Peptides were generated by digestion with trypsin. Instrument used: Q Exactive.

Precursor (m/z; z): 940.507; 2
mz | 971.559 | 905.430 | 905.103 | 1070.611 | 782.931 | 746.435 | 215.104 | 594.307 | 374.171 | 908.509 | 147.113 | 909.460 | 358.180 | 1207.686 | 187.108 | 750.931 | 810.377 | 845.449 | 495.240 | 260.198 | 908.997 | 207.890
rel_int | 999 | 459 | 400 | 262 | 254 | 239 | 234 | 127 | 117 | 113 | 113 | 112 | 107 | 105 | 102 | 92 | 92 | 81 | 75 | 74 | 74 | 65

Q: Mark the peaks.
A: y8 at 971.559, y9 at 1070.611, y13 2+ at 782.931, y6 at 746.435, b2 at 215.104, int PLM(ox)HV at 594.307, int PFE at 374.171, parent-CH4SO 2+ at 908.509, y1 at 147.113, b8 at 909.460, int PLM(ox) at 358.180, y10 at 1207.686, a2 at 187.108, y13-CH4SO 2+ at 750.931, b7 at 810.377, b8-CH4SO at 845.449, int PLM(ox)H at 495.240, y2 at 260.198

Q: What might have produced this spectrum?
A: DVTPLM(ox)HVPQPFEILK - secure, 99%

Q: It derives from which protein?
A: 30S ribosomal protein S1 (rpsA, Q57FY6), residues 149 to 164.